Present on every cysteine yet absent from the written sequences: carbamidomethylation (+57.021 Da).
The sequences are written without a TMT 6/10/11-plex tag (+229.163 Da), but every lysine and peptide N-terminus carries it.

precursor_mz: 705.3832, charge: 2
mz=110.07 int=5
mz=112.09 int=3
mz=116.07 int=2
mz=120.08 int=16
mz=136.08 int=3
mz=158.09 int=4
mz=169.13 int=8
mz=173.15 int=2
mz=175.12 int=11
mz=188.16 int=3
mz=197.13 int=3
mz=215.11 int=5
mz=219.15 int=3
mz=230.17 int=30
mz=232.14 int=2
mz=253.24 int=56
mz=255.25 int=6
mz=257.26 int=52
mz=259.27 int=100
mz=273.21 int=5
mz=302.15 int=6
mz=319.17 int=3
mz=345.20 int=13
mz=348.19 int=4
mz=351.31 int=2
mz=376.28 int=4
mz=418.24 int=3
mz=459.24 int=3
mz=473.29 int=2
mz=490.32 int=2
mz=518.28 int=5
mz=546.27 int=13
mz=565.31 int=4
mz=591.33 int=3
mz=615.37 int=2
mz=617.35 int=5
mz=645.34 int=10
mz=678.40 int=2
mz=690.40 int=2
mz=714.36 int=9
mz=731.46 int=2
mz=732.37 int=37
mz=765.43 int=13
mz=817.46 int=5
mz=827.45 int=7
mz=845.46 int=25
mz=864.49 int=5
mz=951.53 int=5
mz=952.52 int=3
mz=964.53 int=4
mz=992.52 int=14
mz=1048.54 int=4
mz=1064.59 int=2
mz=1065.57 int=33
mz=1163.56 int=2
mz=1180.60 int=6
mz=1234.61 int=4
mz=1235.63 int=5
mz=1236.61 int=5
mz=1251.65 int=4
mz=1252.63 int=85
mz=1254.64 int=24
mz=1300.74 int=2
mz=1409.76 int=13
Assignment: DNSVSIFVSGR (confident)
Theoretical neutral mass: 1408.7513 Da
Matched intensity: 43%
Cleavages seen: 10 of 10
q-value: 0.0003
Source protein: VWFD domain-containing protein (MGAL_10B014862, A0A8B6EPT3)
Organism: Mytilus galloprovincialis
Residues whose order the peaks leave open: none
Fragment matches: 175.12: y1+, 232.14: y2+, 319.17: y3+, 418.24: y4+, 565.31: y5+, 678.40: y6+, 765.43: y7+, 864.49: y8+, 951.53: y9+, 1065.57: y10+, 345.20: b1+, 459.24: b2+, 546.27: b3+, 645.34: b4+, 732.37: b5+, 845.46: b6+, 992.52: b7+, 158.09: y1-NH3+, 215.11: y2-NH3+, 302.15: y3-NH3+, 1048.54: y10-NH3+, 714.36: b5-H2O+, 827.45: b6-H2O+, 518.28: a3+, 617.35: a4+, 817.46: a6+, 964.53: a7+, 1409.76: precursor+, 348.19: SIF internal, 112.09: R-NH3 immonium, 120.08: F immonium, 230.17: cleaved tag

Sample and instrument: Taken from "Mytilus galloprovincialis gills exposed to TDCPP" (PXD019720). Sample source (organism): Mytilus galloprovincialis. For digestion, trypsin was used. The data come from LTQ Orbitrap Elite.